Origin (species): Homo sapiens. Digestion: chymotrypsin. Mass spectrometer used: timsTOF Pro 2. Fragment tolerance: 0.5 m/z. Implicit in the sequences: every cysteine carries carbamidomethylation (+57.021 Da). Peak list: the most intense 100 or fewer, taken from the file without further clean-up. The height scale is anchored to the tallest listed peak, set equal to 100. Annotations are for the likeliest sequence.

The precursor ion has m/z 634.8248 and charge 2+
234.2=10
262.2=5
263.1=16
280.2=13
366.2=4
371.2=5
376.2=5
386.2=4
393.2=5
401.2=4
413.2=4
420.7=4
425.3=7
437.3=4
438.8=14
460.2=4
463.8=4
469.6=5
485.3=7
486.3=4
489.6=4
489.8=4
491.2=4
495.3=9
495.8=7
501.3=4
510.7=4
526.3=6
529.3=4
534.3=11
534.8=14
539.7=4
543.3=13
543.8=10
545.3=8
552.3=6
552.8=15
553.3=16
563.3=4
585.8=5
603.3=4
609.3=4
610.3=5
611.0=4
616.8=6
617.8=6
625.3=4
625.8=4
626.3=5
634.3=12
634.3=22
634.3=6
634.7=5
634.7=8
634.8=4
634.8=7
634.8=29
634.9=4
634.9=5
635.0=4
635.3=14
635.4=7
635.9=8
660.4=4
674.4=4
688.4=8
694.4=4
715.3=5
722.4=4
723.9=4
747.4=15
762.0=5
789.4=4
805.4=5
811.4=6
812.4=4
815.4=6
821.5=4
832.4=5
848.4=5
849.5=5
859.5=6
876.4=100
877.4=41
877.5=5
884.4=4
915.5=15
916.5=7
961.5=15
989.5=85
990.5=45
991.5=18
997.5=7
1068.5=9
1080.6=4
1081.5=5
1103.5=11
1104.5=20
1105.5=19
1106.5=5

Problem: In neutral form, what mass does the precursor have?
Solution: 1267.635 Da. Working: subtract the proton mass 1.00728 from the m/z, then multiply by 2.

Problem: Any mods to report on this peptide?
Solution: The answer is no.

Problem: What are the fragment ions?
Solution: 280.2 y(2), 393.2 y(3), 1080.6 y(9), 545.3 b(5), 747.4 b(7), 876.4 b(8), 438.8 b(8)(2+), 989.5 b(9), 495.3 b(9)(2+), 1103.5 b(10), 263.1 y(2)-17, 376.2 y(3)-17, 371.2 b(4)-18, 859.5 b(8)-17, 961.5 y(8)-18 or a(9), 877.4 b(8) 13C, 990.5 b(9) 13C

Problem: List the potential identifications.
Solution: STTVRTTEINF
Confidence: secure

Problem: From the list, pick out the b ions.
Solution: b5, b7, b8, b9 and b10.

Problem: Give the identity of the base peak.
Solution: That peak, m/z 876.4, is b(8): the first 8 residues (STTVRTTE), charge 1+.

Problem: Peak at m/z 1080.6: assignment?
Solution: The ion y(9) accounts for m/z 1080.6: the last 9 residues (TVRTTEINF), charge 1+.